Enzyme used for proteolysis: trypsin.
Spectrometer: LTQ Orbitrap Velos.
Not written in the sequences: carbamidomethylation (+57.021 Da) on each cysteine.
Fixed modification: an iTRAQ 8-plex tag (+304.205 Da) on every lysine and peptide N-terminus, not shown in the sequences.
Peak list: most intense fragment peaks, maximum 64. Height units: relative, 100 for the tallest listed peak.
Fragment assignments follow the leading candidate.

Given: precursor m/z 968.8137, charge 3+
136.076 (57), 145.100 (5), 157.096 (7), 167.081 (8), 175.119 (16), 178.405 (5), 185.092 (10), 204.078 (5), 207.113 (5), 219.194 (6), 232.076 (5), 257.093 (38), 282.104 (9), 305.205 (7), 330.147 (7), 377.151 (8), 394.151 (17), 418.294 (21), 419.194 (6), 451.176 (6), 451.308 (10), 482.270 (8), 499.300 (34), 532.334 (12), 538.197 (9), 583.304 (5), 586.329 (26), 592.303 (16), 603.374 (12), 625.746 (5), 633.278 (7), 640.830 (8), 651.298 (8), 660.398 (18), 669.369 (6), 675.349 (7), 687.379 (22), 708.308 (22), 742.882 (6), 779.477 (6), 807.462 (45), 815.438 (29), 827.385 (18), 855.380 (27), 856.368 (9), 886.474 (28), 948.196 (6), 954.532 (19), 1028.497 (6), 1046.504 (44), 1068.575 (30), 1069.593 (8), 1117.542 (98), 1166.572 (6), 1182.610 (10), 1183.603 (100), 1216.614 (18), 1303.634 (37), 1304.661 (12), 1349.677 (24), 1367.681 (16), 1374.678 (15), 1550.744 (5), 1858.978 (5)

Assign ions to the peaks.
- 175.119: y1
- 499.300: y4
- 586.329: y5
- 687.379: y6
- 815.438: y7
- 886.474: y8
- 1046.504: y9
- 1117.542: y10
- 1216.614: y11
- 1303.634: y12
- 1374.678: y13
- 418.294: b1
- 532.334: b2
- 603.374: b3
- 660.398: b4
- 807.462: b5
- 954.532: b6
- 1068.575: b7
- 1183.603: b8
- 1367.681: b10
- 482.270: y4-17
- 669.369: y6-18
- 1028.497: y9-18
- 1166.572: b8-17
- 1349.677: b10-18
- 157.096: internal PS-28
- 167.081: internal PS-18
- 185.092: internal PS
- 204.078: internal AC-28
- 232.076: internal AC
- 419.194: internal PSYA
- 136.076: imm(Y)

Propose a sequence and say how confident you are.
LNAGFFNDPSYASVACAQTSPNIR
Match probability: 0.99

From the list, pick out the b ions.
b1, b2, b3, b4, b5, b6, b7, b8 and b10.

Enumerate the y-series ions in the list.
y1, y4, y5, y6, y7, y8, y9, y10, y11, y12 and y13.

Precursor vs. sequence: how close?
Theoretical m/z = 968.8132, thus error = +0.5 ppm.